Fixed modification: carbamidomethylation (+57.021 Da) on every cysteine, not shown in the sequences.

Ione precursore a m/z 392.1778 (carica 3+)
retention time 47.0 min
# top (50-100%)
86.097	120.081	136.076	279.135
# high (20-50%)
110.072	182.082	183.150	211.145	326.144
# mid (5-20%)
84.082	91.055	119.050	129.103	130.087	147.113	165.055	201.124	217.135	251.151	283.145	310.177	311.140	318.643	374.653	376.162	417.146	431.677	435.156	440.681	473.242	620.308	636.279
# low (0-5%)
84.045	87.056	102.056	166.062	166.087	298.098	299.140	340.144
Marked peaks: y1 +Y 182.08, b2 +HC 298.10, b3 +H 435.16, b5^2 +PF 340.14, b7^2 +SN 440.68, b3-18 417.15, b6-18^2 374.65, b7-18^2 431.68, imm(L/I) 86.10, imm(N) 87.06, imm(H) 110.07, imm(F) 120.08, imm(Y) 136.08
Proposed sequence: HCHPFSNLY [probable]
Formula: C53H71N15O14S | Precursor mass error: +7.7 ppm | Explained intensity: 46% | Bonds covered: 5 of 8 | Protein: Phospholipase A2-like central domain-containing protein (NEMVEDRAFT_v1g39271, A7RYD7) | Position in protein: 52-60 | Organism: Nematostella vectensis | Residues the ladder does not order: H1-C2, P4-F5, S6-N7

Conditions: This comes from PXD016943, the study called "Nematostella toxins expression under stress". The sample was taken from Nematostella vectensis. Experimental condition: material: whole polyps (3 females pooled); strain: North Carolina population; treatment: control (20 °C, normal conditions). The peptides result from digestion with trypsin. Instrument and fragmentation method: Q Exactive, HCD.